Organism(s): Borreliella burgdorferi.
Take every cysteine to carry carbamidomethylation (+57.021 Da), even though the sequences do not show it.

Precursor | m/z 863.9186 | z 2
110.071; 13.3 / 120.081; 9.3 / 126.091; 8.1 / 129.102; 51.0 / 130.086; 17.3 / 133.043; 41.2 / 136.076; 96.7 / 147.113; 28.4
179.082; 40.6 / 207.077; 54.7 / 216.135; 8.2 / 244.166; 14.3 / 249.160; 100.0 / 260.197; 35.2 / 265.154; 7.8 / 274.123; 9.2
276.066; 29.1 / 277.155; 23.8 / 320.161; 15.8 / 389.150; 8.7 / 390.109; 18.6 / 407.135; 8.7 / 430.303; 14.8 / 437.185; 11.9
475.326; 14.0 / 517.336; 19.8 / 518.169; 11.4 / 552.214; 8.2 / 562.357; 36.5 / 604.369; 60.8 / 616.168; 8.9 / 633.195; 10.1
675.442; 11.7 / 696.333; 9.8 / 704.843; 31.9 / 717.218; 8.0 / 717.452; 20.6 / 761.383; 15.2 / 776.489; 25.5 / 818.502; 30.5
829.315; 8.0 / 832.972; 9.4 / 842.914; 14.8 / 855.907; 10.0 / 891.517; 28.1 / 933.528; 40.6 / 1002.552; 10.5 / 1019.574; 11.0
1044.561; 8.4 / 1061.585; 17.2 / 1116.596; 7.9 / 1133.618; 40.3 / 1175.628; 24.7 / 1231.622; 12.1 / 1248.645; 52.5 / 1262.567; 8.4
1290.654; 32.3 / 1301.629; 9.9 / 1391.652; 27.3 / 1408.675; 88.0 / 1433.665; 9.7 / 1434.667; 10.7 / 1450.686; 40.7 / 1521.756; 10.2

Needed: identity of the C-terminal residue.
K, lysine.

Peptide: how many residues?
The peptide is 14 residues long.

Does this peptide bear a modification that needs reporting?
Yep: acetylation on the N-terminus.

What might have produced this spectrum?
[+42.0106]-YICDNQDTISSKLK
ID confidence: confident, 99%
Close rivals: n/a

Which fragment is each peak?
129.102: y1-H2O, 130.086: y1-NH3, 133.043: C(cam) immonium, 136.076: Y immonium, 147.113: y1, 216.135: internal SK, 260.197: y2, 274.123: internal IC, 276.066: internal CD, 389.150: internal ICD, 390.109: internal CDN, 475.326: y4, 518.169: internal CDNQ, 562.357: y5, 675.442: y6, 696.333: y12-NH3²⁺, 704.843: y12²⁺, 761.383: y13²⁺, 776.489: y7, 891.517: y8, 1002.552: y9-NH3, 1019.574: y9, 1116.596: y10-NH3, 1133.618: y10, 1231.622: y11-NH3, 1248.645: y11, 1391.652: y12-NH3, 1408.675: y12, 1521.756: y13

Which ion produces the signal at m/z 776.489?
The ion y7 gives the peak at m/z 776.489; it corresponds to the last 7 residues (TISSKLK), charge 1+.

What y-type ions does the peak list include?
y1, y2, y4, y5, y6, y7, y8, y9, y10, y11, y12 and y13.

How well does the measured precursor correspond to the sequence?
The calculated m/z is 863.9195, so the error is -1.0 ppm.